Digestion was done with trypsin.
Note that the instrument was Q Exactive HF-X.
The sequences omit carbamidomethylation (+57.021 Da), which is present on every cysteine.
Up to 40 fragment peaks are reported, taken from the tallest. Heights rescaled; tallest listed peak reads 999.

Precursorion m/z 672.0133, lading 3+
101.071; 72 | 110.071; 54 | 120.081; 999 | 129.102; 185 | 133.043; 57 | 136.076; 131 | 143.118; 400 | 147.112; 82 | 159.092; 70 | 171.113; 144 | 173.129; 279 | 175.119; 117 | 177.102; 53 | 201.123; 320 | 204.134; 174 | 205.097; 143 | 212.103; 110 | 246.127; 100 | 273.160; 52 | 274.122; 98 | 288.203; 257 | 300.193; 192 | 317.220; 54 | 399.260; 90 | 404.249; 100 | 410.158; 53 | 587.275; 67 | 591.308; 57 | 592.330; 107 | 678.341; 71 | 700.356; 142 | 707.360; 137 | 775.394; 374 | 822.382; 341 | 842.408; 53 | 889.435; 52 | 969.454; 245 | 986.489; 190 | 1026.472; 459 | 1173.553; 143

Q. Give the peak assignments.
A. y1+ at 175.119; y2+ at 288.203; y5+ at 591.308; y6+ at 678.341; y7+ at 775.394; y8+ at 889.435; y9+ at 986.489; b2+ at 201.123; b3+ at 300.193; b4+ at 399.260; y9-NH3+ at 969.454; a2+ at 173.129; imm(Q) at 101.071; imm(C(cam)) at 133.043

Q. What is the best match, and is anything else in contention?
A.
#1 SIVVLCLDQPNPSSTDLR | 99%

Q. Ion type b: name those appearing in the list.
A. b2, b3 and b4.

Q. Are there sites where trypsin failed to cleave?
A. Zero.